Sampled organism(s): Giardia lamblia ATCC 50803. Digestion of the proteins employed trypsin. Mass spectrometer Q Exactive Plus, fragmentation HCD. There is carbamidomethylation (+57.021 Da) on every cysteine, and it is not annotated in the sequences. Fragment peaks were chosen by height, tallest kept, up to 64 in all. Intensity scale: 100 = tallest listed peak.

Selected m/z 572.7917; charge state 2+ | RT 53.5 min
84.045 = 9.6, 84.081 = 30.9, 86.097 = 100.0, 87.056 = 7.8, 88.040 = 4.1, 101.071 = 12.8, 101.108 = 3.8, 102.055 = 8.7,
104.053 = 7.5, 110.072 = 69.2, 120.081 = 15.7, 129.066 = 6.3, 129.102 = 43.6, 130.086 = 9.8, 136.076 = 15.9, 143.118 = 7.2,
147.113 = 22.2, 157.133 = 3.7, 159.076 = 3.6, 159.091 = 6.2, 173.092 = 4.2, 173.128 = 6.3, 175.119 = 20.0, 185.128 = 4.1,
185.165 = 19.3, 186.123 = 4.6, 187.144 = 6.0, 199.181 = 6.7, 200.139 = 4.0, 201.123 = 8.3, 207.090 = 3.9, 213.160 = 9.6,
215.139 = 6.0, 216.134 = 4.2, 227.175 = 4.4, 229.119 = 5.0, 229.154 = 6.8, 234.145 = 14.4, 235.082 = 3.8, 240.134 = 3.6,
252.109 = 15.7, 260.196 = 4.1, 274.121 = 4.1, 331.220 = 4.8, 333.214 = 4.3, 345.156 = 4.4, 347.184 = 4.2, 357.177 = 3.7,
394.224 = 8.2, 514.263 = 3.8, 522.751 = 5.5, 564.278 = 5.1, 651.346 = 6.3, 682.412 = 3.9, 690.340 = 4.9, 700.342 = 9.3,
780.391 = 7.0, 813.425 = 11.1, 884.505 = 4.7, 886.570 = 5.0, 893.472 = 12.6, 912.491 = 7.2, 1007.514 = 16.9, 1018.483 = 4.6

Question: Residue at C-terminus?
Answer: Arginine, symbol R.

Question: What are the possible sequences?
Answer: HNLESFLER
Assignment confidence: 0.99

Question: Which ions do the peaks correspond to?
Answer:
immonium E-H2O: 84.045
immonium L/I: 86.097
immonium N: 87.056
immonium E: 102.055
immonium H: 110.072
immonium F: 120.081
y1: 175.119
b2-NH3: 235.082
b2: 252.109
b3-H2O: 347.184
NLE internal: 357.177
precursor-NH3^2+: 564.278
y5: 651.346
y6: 780.391
y7: 893.472
y8: 1007.514

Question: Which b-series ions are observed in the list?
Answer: b2.